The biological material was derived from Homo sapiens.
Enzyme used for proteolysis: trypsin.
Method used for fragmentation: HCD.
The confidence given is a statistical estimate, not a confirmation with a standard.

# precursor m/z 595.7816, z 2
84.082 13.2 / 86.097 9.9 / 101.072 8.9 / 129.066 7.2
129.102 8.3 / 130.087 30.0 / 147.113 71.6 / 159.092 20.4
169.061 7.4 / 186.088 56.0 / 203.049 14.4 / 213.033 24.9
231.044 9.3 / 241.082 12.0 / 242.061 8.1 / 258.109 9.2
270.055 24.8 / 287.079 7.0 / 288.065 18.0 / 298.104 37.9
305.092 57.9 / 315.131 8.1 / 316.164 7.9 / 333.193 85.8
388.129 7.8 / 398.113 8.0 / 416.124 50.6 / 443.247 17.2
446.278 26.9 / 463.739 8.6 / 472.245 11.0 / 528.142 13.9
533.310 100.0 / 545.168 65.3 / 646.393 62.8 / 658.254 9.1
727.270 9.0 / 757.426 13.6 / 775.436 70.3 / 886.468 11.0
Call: C(+39.99)SGQELSLWK (confidence 0.75); alternatively other (confidence 0.25)
Observed mass: 1189.549 Da
Marked peaks: 84.08 is imm K-NH3, 86.10 is imm L/I, 101.07 is imm Q, 129.10 is y1-H2O, 130.09 is y1-NH3, 147.11 is y1, 159.09 is imm W, 186.09 is internal GQ, 203.05 is a2, 213.03 is b2-H2O, 231.04 is b2, 258.11 is internal QE, 270.06 is b3-H2O, 288.07 is b3, 315.13 is internal GQE, 316.16 is y2-NH3, 333.19 is y2, 388.13 is a4, 398.11 is b4-H2O, 416.12 is b4, 443.25 is y7-H2O(2+), 446.28 is y3, 472.25 is y8-NH3(2+), 528.14 is b5-NH3, 533.31 is y4, 545.17 is b5, 646.39 is y5, 658.25 is b6, 727.27 is b7-H2O, 757.43 is y6-H2O, 775.44 is y6, 886.47 is y7-NH3